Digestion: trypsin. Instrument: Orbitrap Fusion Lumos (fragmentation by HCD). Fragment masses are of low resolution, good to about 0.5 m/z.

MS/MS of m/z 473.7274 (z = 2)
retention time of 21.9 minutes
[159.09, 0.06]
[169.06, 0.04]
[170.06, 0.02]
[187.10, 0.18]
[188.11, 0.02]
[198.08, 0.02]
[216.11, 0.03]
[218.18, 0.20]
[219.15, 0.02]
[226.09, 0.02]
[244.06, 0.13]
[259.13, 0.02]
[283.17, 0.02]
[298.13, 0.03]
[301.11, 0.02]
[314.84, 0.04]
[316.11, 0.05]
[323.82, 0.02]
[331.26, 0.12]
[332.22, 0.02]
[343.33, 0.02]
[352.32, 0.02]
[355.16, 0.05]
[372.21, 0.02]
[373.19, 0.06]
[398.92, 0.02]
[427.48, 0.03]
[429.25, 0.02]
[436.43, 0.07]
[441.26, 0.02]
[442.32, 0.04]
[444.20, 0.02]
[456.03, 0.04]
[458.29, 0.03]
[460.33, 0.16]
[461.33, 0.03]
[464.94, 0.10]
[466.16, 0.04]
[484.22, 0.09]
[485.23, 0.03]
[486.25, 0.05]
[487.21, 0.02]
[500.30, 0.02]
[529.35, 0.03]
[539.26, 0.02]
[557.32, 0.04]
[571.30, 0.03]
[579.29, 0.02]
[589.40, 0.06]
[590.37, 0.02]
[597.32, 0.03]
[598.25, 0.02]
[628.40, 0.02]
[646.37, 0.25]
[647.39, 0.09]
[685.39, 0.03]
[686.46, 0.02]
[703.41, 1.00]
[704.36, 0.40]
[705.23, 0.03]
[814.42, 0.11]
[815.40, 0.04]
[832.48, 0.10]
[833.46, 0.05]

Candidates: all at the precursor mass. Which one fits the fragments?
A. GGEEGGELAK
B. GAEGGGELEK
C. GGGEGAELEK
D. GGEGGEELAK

Candidate D, GGEGGEELAK.

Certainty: almost certain, 99%
Peak assignments: y7 703.41 | y7 isotope 704.36 | y6 646.37 | y2 218.18 | y4 460.33 | b3 244.06 | y3 331.26 | y8-H2O 814.42 | y8 832.48 | prec-H2O 2+ 464.94 | y6 isotope 647.39 | y5 589.40 | y8 isotope 833.46 | y4-H2O 442.32 | y4 isotope 461.33 | a3 216.11 | y7-H2O 685.39 | y5-H2O 571.30 | y6 2+ 323.82 | y7 2+ 352.32 | y5 isotope 590.37